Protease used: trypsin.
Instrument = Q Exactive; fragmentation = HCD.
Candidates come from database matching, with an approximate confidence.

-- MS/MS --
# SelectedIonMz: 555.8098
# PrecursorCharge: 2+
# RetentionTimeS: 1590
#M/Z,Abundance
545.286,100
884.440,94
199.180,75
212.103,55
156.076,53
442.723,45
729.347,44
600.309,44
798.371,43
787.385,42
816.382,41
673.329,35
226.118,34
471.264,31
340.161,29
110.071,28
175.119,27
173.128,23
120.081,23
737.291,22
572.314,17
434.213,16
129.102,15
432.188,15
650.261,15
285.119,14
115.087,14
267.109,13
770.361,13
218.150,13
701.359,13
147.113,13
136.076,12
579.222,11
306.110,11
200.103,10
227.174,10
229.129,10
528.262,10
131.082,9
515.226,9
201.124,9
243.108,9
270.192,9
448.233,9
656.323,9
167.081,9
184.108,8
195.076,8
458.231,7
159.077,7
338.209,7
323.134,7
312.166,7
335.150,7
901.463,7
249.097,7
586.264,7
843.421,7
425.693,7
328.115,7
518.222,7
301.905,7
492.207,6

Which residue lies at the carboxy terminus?
That is arginine (R).

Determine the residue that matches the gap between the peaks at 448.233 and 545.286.
A residue mass of 97.053, that of proline (P), matches the observed gap of 97.053.

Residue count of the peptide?
A total of 9 residues.

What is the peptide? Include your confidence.
LIPNQPLC[Carbamidomethyl]R - very high, 99%

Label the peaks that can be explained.
y4	545.286
y7	884.440
a2	199.180
y7(2+)	442.723
y6	787.385
PNQ internal	340.161
y1	175.119
y7-NH3(2+)	434.213
y6-NH3	770.361
b2	227.174
y4-NH3	528.262
y3	448.233
y5-NH3	656.323
y2	335.150

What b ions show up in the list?
b2.

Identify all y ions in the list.
y1, y2, y3, y4, y6 and y7.